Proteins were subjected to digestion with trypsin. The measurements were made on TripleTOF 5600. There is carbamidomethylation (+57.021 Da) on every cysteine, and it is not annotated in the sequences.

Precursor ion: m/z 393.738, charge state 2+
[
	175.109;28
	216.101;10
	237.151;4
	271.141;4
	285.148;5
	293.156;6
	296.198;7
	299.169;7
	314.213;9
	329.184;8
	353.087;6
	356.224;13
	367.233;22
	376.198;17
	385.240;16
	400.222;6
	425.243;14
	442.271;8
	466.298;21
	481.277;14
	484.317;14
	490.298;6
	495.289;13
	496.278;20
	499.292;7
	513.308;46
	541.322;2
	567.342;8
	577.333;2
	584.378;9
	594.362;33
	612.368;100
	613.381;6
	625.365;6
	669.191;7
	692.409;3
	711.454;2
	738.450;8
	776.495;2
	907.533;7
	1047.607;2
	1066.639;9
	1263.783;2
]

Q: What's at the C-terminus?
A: That is glycine (G).

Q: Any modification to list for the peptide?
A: None.

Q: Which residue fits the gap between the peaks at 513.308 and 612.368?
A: A difference of 99.060 is observed; it matches valine (V), residue mass 99.068.

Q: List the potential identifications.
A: {"QSLLAVVG": 0.99}

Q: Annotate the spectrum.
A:
175.11	y2
216.10	b2
296.20	int(SLL-18)
314.21	int(SLL)
329.18	b3
425.24	b4-17
442.27	b4
495.29	b5-18
496.28	b5-17
513.31	b5
584.38	a6
594.36	b6-18
612.37	b6
711.45	b7

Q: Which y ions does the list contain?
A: y2.